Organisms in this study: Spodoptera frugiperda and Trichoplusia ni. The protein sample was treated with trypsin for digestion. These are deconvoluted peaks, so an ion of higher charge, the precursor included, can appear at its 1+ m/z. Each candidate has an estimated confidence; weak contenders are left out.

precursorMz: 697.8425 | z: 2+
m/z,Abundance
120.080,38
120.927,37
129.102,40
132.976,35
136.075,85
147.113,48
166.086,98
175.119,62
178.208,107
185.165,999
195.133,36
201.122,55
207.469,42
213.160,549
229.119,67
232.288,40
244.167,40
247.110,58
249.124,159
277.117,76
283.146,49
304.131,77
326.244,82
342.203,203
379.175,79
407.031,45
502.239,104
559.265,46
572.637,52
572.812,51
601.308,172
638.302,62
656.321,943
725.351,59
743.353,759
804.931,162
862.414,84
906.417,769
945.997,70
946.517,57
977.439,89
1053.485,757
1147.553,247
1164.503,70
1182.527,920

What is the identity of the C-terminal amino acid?
K, lysine.

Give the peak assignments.
147.113 y1 +K
559.265 y5
656.321 y6 +P
743.353 y7 +S
906.417 y8 +Y
1053.485 y9 +F
1182.527 y10 +E
213.160 b2 +LV
342.203 b3 +E
129.102 y1-H2O
185.165 a2
201.122 int(VE-CO)
229.119 int(VE)
249.124 int(EF-CO)
277.117 int(EF)
379.175 int(SPGH)
120.080 Imm-F
136.075 Imm-Y

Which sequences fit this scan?
LVEFYSPGHSMK
Conf.: confident
Next best: none close